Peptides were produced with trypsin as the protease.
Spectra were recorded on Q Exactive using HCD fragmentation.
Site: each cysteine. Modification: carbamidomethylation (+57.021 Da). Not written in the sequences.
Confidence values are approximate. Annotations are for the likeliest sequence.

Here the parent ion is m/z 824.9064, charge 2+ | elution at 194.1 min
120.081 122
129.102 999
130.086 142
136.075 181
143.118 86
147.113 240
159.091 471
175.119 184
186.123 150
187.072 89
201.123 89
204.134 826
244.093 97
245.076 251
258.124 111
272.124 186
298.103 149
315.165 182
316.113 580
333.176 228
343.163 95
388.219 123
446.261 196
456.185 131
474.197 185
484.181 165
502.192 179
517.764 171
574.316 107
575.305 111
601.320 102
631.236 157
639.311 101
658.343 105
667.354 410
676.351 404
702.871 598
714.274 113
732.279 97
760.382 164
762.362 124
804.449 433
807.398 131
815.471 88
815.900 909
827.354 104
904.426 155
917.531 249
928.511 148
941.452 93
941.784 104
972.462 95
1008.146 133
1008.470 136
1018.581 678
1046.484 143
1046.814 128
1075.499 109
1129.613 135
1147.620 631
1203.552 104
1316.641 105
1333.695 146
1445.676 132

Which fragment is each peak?
| m/z | ion |
|---|---|
| 147.113 | y1 |
| 204.134 | y2 |
| 333.176 | y3 |
| 446.261 | y4 |
| 575.305 | y5 |
| 676.351 | y6 |
| 804.449 | y7 |
| 917.531 | y8 |
| 1018.581 | y9 |
| 1147.620 | y10 |
| 574.316 | y10++ |
| 1333.695 | y11 |
| 667.354 | y11++ |
| 702.871 | y12++ |
| 760.382 | y13++ |
| 245.076 | b2 |
| 316.113 | b3 |
| 502.192 | b4 |
| 631.236 | b5 |
| 732.279 | b6 |
| 1203.552 | b10 |
| 1316.641 | b11 |
| 1445.676 | b12 |
| 129.102 | y1-H2O |
| 130.086 | y1-NH3 |
| 186.123 | y2-H2O |
| 315.165 | y3-H2O |
| 658.343 | y6-H2O |
| 1129.613 | y10-H2O |
| 298.103 | b3-H2O |
| 484.181 | b4-H2O |
| 714.274 | b6-H2O |
| 827.354 | b7-H2O |
| 474.197 | a4 |
| 815.900 | prec-H2O++ |
| 187.072 | int DA |
| 258.124 | int AW |
| 159.091 | imm(W) |

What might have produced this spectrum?
EDAWETLKTELEGK
Certainty: near certain
Competing matches: none in contention

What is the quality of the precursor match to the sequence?
Against the calculated m/z of 824.9069, the error is -0.6 ppm.